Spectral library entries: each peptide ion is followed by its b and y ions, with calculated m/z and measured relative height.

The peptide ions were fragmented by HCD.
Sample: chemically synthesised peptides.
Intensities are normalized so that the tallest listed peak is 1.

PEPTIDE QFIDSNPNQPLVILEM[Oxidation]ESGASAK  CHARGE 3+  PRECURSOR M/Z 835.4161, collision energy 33
* 147.113 : 1.00 = y1
* 218.150 : 0.51 = y2
* 305.182 : 0.12 = y3
* 433.241 : 0.14 = y5
* 504.245 : 0.17 = b4
* 520.273 : 0.15 = y6
* 591.277 : 0.23 = b5
* 649.315 : 0.80 = y7
* 900.464 : 0.21 = y17++
* 916.416 : 0.38 = b8
* 1044.474 : 0.23 = b9

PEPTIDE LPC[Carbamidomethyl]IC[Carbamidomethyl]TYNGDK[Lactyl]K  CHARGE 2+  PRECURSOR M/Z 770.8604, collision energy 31
* 147.113 : 1.00 = y1
* 211.144 : 0.39 = b2
* 347.229 : 0.98 = y2
* 519.277 : 0.23 = y4
* 633.320 : 0.38 = y5
* 796.384 : 0.26 = y6
* 897.431 : 0.29 = y7
* 1170.546 : 0.06 = y9
* 1427.629 : 0.25 = y11

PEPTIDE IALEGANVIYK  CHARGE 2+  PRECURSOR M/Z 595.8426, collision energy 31
* 147.113 : 0.18 = y1
* 185.128 : 1.00 = b2
* 298.213 : 0.14 = b3
* 310.176 : 0.12 = y2
* 354.208 : 0.01 = y6++
* 423.260 : 0.12 = y3
* 427.255 : 0.05 = b4
* 503.782 : 0.05 = y9++
* 522.329 : 0.04 = y4
* 555.314 : 0.02 = b6
* 636.372 : 0.04 = y5
* 707.409 : 0.06 = y6
* 764.430 : 0.67 = y7
* 768.425 : 0.03 = b8
* 893.473 : 0.52 = y8
* 1006.557 : 0.34 = y9
* 1044.572 : 0.01 = b10
* 1077.594 : 0.20 = y10

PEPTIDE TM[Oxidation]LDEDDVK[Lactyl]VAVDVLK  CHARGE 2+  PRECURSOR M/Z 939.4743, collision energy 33
* 147.113 : 0.70 = y1
* 249.090 : 1.00 = b2
* 644.398 : 0.60 = y6
* 743.466 : 0.41 = y7
* 943.582 : 0.51 = y8
* 1516.774 : 0.50 = y13
* 1629.858 : 0.56 = y14

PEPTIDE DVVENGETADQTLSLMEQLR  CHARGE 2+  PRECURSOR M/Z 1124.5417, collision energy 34
* 175.119 : 1.00 = y1
* 215.103 : 0.68 = b2
* 288.203 : 0.31 = y2
* 416.262 : 0.30 = y3
* 545.304 : 0.22 = y4
* 676.345 : 0.24 = y5
* 789.429 : 0.37 = y6
* 876.461 : 0.85 = y7
* 989.545 : 0.45 = y8
* 1090.593 : 0.28 = y9
* 1218.651 : 0.49 = y10
* 1333.678 : 0.46 = y11
* 1404.715 : 0.52 = y12
* 1505.763 : 0.56 = y13
* 1691.827 : 0.26 = y15

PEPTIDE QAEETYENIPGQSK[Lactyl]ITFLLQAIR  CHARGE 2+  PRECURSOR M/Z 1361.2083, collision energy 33
* 175.119 : 0.07 = y1
* 200.103 : 0.04 = b2
* 288.203 : 0.02 = y2
* 329.146 : 0.04 = b3
* 359.240 : 0.06 = y3
* 458.188 : 0.04 = b4
* 487.299 : 0.05 = y4
* 559.236 : 0.02 = b5
* 600.383 : 0.07 = y5
* 713.467 : 0.05 = y6
* 722.299 : 0.02 = b6
* 822.478 : 0.03 = y14++
* 851.342 : 0.03 = b7
* 860.535 : 0.05 = y7
* 961.583 : 0.11 = y8
* 965.385 : 0.03 = b8
* 1074.667 : 0.07 = y9
* 1078.469 : 0.02 = b9
* 1274.783 : 0.04 = y10
* 1361.815 : 0.08 = y11
* 1489.874 : 0.02 = y12
* 1546.895 : 0.04 = y13
* 1643.948 : 1.00 = y14
* 1757.032 : 0.05 = y15
* 1871.075 : 0.04 = y16